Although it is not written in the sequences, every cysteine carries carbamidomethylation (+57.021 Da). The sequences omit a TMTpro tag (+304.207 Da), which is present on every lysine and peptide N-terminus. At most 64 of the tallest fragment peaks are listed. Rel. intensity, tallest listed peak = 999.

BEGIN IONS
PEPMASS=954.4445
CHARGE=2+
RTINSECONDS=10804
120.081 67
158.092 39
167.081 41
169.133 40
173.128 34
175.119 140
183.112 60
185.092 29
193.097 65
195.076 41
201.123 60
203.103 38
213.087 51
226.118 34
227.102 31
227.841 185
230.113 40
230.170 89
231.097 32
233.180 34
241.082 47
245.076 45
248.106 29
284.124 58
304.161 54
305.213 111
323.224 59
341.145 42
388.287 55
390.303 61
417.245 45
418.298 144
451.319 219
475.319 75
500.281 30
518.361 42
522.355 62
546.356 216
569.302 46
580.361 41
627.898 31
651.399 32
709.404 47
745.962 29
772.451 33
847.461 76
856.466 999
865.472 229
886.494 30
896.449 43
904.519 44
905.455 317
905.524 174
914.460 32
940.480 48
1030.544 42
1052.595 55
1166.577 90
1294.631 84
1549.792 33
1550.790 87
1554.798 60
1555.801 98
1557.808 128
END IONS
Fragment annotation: 158.092 y1-NH3, 175.119 y1, 226.118 int. GAP, 304.161 y2, 305.213 intact tag, 341.145 int. PEN, 390.303 a1, 417.245 y3, 418.298 b1, 475.319 b2, 500.281 y4-H3PO4, 518.361 a3, 546.356 b3, 772.451 b5, 886.494 b6, 905.455 precursor-H3PO4^2, 1030.544 b8
Putative IDs:
1) LGAPENSGIS[+79.9663]T[+79.9663]LER, probability 90%
2) LGAPENS[+79.9663]GIST[+79.9663]LER, probability 10%
Molecular formula: C68[13C]7H129N19[15N]2O32P2
Calculated mass: 1906.8763 Da
Error: -1.0 ppm
Matched intensity: 27%
Bond coverage: 9 of 13
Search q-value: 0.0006
Neutral mass: 1906.874 Da
Stretches of unproven order: P4-E5, S7-G8, I9-T11

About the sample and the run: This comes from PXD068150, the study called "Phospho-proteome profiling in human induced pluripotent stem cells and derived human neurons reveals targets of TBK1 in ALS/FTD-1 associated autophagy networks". The sample is from Homo sapiens. Sample conditions: method: TMTpro 18-plex, Orbitrap HCD MS2. The enzyme used for digestion was trypsin. Fragmentation type: HCD.